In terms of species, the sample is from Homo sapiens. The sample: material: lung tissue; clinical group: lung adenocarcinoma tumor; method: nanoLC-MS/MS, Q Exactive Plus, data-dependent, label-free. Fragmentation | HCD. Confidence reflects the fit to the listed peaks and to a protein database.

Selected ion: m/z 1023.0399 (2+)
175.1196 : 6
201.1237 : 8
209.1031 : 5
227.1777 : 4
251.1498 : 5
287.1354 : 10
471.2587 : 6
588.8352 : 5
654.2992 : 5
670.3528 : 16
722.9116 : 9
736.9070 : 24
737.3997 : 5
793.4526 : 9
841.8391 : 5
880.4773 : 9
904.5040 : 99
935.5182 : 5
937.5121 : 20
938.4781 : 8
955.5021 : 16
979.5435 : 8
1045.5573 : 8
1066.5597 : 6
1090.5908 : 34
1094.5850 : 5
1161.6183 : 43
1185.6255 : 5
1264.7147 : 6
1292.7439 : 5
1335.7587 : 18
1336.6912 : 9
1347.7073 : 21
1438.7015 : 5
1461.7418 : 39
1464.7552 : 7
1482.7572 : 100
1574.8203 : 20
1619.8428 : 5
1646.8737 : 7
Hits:
* TGQLALNWAWPPIFFGAR, probability 90%
Mods: none
Error: -1.5 ppm
Backbone bonds with an ion: 8 of 17
Protein match: Translocator protein (TSPO, P30536)
Organism: Homo sapiens
Observed mass: 2044.065 Da
Order not fixed by the main ion series: T1-Q3, L4-A5, P11-A17
Ion assignments:
175.1196 : 6 <y1>
201.1237 : 8 <none>
209.1031 : 5 <none>
227.1777 : 4 <none>
251.1498 : 5 <none>
287.1354 : 10 <b3>
471.2587 : 6 <b5>
588.8352 : 5 <none>
654.2992 : 5 <none>
670.3528 : 16 <none>
722.9116 : 9 <none>
736.9070 : 24 <none>
737.3997 : 5 <none>
793.4526 : 9 <none>
841.8391 : 5 <none>
880.4773 : 9 <none>
904.5040 : 99 <y8>
935.5182 : 5 <none>
937.5121 : 20 <none>
938.4781 : 8 <b9-NH3>
955.5021 : 16 <b9>
979.5435 : 8 <none>
1045.5573 : 8 <none>
1066.5597 : 6 <none>
1090.5908 : 34 <y9>
1094.5850 : 5 <none>
1161.6183 : 43 <y10>
1185.6255 : 5 <none>
1264.7147 : 6 <none>
1292.7439 : 5 <none>
1335.7587 : 18 <none>
1336.6912 : 9 <none>
1347.7073 : 21 <y11>
1438.7015 : 5 <none>
1461.7418 : 39 <y12>
1464.7552 : 7 <none>
1482.7572 : 100 <none>
1574.8203 : 20 <y13>
1619.8428 : 5 <none>
1646.8737 : 7 <none>